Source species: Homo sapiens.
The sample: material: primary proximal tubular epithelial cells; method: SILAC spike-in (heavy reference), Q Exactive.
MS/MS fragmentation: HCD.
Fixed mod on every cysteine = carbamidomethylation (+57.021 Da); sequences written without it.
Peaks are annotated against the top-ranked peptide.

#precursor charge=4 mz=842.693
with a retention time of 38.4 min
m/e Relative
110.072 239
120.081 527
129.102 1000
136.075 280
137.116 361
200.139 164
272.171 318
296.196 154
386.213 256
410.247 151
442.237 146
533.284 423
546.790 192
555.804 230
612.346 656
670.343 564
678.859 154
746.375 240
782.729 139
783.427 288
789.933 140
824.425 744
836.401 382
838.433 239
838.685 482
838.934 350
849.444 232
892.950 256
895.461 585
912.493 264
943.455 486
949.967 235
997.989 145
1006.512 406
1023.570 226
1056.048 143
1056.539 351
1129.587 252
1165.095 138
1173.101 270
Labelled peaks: 272.171 [y2 +PR], 386.213 [y3 +N], 533.284 [y4 +F], 670.343 [y5 +H], 783.427 [y6 +L], 943.455 [y7 +C], 1056.539 [y8 +L], 836.401 [y14^2], 892.950 [y15^2 +L], 949.967 [y16^2 +N], 1006.512 [y17^2 +L], 1056.048 [y18^2 +V], 1129.587 [y19^2 +F], 1173.101 [y20^2 +S], 442.237 [b4], 612.346 [b6 +VA], 824.425 [b8 +PD], 895.461 [b9 +A], 1023.570 [b10 +K], 555.804 [b11^2 +S], 678.859 [b13^2 +FV], 997.989 [y17-17^2], 120.081 [b2-17^2], 546.790 [b11-18^2], 838.433 [precursor-17^4], 200.139 [int(AK)], 110.072 [immonium H], 838.685 [precursor-17^4 iso1], 838.934 [precursor-17^4 iso2]
Rank 1: VRGEVAPDAKSFVLNLGKDSNNLCLHFNPR 99%
PTMs: only the fixed ones
Calculated mass: 3366.7255 Da
Bond coverage: 18 of 29
Organism: Homo sapiens
Precursor neutral mass: 3366.743 Da